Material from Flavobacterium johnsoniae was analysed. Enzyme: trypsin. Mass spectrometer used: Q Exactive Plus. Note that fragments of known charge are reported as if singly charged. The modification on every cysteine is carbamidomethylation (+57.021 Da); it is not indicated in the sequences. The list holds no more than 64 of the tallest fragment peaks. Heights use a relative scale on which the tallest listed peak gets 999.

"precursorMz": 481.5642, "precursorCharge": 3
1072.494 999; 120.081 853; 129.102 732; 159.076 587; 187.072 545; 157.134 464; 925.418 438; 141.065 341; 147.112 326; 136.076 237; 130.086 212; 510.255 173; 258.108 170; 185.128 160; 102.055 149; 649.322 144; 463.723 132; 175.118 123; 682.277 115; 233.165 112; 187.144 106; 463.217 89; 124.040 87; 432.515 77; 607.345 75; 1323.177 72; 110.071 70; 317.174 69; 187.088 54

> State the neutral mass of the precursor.
A neutral mass of 1441.671 Da follows from (m/z − 1.00728) × 3.

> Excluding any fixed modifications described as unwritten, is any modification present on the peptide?
No, none.

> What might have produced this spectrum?
- GEAIFGDDKSFEK, 99%

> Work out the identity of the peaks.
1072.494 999 y9; 120.081 853 Imm-F; 129.102 732 y1-H2O; 159.076 587 a2; 187.072 545 b2; 157.134 464 internal AI-CO; 925.418 438 y8; 141.065 341 ?; 147.112 326 y1; 136.076 237 ?; 130.086 212 y1-NH3; 510.255 173 y4; 258.108 170 b3; 185.128 160 internal AI; 102.055 149 Imm-E; 649.322 144 ?; 463.723 132 ?; 175.118 123 ?; 682.277 115 ?; 233.165 112 ?; 187.144 106 ?; 463.217 89 y8++; 124.040 87 ?; 432.515 77 ?; 607.345 75 ?; 1323.177 72 ?; 110.071 70 ?; 317.174 69 ?; 187.088 54 ?

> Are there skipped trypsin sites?
Number missed: 1, directly after K9.